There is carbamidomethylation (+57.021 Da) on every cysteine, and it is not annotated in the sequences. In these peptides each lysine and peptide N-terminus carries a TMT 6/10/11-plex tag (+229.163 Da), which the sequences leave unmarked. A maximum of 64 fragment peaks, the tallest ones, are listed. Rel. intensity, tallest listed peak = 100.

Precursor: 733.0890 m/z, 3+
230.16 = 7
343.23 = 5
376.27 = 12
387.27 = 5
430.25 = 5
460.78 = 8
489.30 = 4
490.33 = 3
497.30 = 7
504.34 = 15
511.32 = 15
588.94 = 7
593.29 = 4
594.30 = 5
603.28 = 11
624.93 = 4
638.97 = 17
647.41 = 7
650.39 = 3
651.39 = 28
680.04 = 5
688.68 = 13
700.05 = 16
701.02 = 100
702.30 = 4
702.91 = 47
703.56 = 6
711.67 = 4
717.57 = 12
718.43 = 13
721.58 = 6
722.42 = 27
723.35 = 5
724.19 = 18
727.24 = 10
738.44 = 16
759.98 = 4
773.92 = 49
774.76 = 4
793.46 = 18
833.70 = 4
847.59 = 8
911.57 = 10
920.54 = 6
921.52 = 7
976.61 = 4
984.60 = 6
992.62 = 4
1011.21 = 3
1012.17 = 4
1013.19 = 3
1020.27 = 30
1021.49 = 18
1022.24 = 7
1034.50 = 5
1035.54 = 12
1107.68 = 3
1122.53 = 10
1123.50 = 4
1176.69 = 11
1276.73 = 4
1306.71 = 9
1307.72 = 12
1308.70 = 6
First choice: GKEFTPSAQAAFQK - 0.99
Modifications: only the fixed ones
Chemical formula: C92[13C]12H164N21[15N]3O27
Theoretical neutral mass: 2196.2511 Da
Share of listed intensity explained: 46%
Observed mass: 2196.245 Da
Cleavage: one end was not made by the enzyme
Order taken from the database: G1-E3, P6-S7
What each peak is: 376.27 is y1 | 504.34 is y2 | 651.39 is y3 | 722.42 is y4 | 793.46 is y5 | 921.52 is y6 | 992.62 is y7 | 1176.69 is y9 | 588.94 is y9^2 | 387.27 is b3^2 | 920.54 is b4 | 460.78 is b4^2 | 511.32 is b5^2 | 603.28 is b7^2 | 1276.73 is b8 | 638.97 is b8^2 | 702.91 is b9^2 | 738.44 is b10^2 | 773.92 is b11^2 | 847.59 is b12^2 | 911.57 is b13^2 | 594.30 is b7-18^2 | 727.24 is prec-18^3 | 723.35 is y4 isotope

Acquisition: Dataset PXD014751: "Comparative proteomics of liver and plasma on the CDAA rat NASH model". Source species: Rattus norvegicus. The protease used was trypsin. The peptide ions were fragmented by CID; the mass spectrometer was Orbitrap Fusion Lumos. The fragment scans are low resolution (about ±0.5 m/z).